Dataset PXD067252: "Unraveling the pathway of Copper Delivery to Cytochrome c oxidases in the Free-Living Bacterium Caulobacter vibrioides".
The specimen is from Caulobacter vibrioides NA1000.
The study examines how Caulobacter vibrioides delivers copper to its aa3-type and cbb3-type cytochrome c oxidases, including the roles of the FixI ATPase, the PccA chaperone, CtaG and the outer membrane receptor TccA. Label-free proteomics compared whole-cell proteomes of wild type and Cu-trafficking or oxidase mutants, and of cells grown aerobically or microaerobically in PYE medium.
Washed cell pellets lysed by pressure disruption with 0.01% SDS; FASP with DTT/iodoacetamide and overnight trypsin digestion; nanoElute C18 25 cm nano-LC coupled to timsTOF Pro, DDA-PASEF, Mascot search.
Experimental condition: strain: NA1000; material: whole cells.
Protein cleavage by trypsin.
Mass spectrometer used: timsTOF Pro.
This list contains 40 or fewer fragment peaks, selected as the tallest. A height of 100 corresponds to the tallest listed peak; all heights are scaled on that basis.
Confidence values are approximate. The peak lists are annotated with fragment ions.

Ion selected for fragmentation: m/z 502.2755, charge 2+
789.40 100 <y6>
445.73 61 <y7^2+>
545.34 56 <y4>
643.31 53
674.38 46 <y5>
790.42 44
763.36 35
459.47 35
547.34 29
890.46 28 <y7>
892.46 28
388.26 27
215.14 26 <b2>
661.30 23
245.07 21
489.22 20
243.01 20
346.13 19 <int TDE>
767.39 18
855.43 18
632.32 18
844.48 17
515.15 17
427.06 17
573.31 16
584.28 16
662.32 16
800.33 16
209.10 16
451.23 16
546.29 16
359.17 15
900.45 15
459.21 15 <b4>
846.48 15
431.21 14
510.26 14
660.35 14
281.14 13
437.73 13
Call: LTDELREK
Match probability: 0.99
Modifications: none
Molecular formula: C42H74N12O16
Calculated monoisotopic mass: 1002.5346 Da
Precursor mass error: +1.9 ppm
Share of listed intensity explained: 34%
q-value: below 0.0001
From protein: Peptidase, M16 family (CCNA_02721, A0A0H3CCX1)
Position in protein: 831-838
Residues whose order the peaks leave open: L5-K8